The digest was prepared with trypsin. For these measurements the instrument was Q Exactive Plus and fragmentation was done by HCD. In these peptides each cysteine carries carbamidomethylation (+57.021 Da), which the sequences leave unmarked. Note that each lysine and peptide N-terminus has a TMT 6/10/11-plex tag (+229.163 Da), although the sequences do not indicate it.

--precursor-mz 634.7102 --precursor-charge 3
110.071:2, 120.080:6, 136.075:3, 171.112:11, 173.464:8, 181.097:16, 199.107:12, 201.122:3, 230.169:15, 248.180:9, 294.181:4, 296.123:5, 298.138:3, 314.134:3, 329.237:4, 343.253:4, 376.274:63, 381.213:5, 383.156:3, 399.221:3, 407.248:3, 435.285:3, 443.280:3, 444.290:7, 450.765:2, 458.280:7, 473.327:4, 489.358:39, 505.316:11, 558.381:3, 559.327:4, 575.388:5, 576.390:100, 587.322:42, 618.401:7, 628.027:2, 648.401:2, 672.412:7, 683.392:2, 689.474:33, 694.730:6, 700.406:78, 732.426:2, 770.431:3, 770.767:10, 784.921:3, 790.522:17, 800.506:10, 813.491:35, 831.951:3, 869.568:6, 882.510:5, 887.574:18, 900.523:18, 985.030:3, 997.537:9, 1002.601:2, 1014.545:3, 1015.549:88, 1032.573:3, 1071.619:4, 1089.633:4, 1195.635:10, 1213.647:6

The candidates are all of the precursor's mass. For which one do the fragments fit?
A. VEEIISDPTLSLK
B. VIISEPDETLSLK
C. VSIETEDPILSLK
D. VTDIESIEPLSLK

Pick A, VEEIISDPTLSLK.

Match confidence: near certain
Fragment annotation:
| m/z | ion |
|---|---|
| 171.112 | int. PT-CO |
| 181.097 | int. PT-H2O |
| 199.107 | int. PT |
| 201.122 | int. IS |
| 230.169 | tag ion |
| 296.123 | int. DPT-H2O |
| 314.134 | int. DPT |
| 329.237 | b1 |
| 376.274 | y1 |
| 399.221 | int. PTLS |
| 435.285 | y6-H2O(2+) |
| 444.290 | y6(2+) |
| 458.280 | b2 |
| 489.358 | y2 |
| 558.381 | y3-H2O |
| 559.327 | a3 |
| 576.390 | y3 |
| 587.322 | b3 |
| 672.412 | a4 |
| 689.474 | y4 |
| 700.406 | b4 |
| 790.522 | y5 |
| 813.491 | b5 |
| 869.568 | y6-H2O |
| 882.510 | b6-H2O |
| 887.574 | y6 |
| 900.523 | b6 |
| 997.537 | b7-H2O |
| 1002.601 | y7 |
| 1015.549 | b7 |
| 1071.619 | y8-H2O |
| 1089.633 | y8 |
| 1195.635 | b9-H2O |
| 1213.647 | b9 |